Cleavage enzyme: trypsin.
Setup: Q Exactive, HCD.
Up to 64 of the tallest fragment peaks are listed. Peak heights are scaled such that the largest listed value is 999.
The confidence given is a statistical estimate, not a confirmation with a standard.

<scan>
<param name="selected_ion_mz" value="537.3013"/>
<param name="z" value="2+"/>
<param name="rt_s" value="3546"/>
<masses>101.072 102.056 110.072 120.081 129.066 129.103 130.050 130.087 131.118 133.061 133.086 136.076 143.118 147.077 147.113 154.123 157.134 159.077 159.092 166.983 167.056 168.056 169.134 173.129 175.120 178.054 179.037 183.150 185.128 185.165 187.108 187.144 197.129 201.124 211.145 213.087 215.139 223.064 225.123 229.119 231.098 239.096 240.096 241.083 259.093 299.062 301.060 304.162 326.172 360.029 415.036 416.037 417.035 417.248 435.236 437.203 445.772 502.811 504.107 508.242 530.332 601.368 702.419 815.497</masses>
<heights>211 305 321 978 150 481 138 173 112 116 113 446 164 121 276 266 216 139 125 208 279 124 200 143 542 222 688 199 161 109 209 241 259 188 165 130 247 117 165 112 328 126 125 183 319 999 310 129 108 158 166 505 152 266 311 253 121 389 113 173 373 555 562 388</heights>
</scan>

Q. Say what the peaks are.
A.
  102.06 a_1+
  175.12 y_1+
  231.10 a_2+
  241.08 b_2-H2O+
  259.09 b_2+
  304.16 y_2+
  417.25 y_3+
  530.33 y_4+
  601.37 y_5+
  702.42 y_6+
  815.50 y_7+

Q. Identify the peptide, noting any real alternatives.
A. EELTALLER
Probability: 0.99
Competing matches: none close

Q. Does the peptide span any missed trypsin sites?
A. No site was missed.

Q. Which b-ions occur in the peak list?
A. b2.

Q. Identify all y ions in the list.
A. y1, y2, y3, y4, y5, y6 and y7.